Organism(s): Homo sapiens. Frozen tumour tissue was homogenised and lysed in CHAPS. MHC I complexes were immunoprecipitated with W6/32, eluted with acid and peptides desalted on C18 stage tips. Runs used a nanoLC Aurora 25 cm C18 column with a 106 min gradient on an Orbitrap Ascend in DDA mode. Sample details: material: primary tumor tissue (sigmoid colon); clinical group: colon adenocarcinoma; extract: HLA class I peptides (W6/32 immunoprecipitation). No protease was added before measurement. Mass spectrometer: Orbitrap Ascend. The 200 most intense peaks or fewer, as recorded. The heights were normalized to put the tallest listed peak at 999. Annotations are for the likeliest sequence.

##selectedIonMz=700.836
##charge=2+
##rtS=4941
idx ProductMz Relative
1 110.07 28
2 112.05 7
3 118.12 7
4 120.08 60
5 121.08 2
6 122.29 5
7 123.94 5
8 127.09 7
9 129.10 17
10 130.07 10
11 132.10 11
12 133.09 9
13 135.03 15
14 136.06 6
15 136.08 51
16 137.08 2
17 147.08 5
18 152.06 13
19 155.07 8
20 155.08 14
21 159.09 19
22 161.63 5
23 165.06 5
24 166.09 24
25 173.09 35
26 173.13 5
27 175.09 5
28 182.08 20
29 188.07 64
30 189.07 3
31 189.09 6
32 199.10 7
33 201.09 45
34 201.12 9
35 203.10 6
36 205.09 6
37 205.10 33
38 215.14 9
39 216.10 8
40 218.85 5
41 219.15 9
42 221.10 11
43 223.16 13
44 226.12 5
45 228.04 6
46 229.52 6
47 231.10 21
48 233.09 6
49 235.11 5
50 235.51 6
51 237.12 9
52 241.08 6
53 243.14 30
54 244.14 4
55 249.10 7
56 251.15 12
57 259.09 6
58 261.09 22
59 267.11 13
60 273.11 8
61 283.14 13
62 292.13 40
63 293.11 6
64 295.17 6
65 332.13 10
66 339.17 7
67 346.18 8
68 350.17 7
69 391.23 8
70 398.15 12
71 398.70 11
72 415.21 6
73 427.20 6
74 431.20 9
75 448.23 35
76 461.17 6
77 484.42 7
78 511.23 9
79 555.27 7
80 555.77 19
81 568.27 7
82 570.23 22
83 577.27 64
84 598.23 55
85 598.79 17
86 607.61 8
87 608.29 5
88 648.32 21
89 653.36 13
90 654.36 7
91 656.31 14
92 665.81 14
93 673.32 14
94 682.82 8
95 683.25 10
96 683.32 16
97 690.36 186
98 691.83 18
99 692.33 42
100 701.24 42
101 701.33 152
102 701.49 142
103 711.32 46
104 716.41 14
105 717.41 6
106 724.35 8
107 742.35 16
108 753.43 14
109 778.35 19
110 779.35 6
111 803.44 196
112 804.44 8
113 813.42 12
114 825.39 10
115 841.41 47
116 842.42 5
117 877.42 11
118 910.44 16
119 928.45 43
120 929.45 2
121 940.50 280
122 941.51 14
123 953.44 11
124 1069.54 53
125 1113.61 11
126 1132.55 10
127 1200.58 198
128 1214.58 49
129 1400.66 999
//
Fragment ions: 205.10 y1+ +W | 292.13 y2+ +S | 448.23 y3+ +R | 577.27 y4+ +E | 690.36 y5+ +L | 803.44 y6+ +L | 940.50 y7+ +H | 1069.54 y8+ +E | 1200.58 y9+ +M | 201.09 b2+ +AE | 332.13 b3+ +M | 461.17 b4+ +E | 598.23 b5+ +H | 711.32 b6+ +L | 953.44 b8+ +LE | 555.27 b9++ +R | 598.79 b10++ +S | 431.20 y3-NH3+ | 656.31 y10-H2O++ | 173.09 a2+ | 570.23 a5+ | 683.32 a6+ | 691.83 p-H2O++ | 1400.66 p+ | 215.14 int(LE-CO) | 223.16 int(HL-CO) | 233.09 int(EM-CO) | 243.14 int(LE) | 249.10 int(EH-H2O) | 251.15 int(HL) | 261.09 int(EM) | 267.11 int(EH) | 398.15 int(MEH) | 511.23 int(MEHL) | 110.07 imm(H) | 159.09 imm(W) | 244.14 int(LE) 13C | 804.44 y6+ 13C | 941.51 y7+ 13C
Candidates:
#1 AEMEHLLERSW - secure, 99%
Theoretical neutral mass: 1399.6554 Da
Share of listed intensity explained: 65%
Bonds covered: 9 of 10
Protein match: E3 ubiquitin-protein ligase synoviolin (SYVN1, Q86TM6)
Protein positions: 72-82
Protein's organism: Homo sapiens
Precursor neutral mass: 1399.657 Da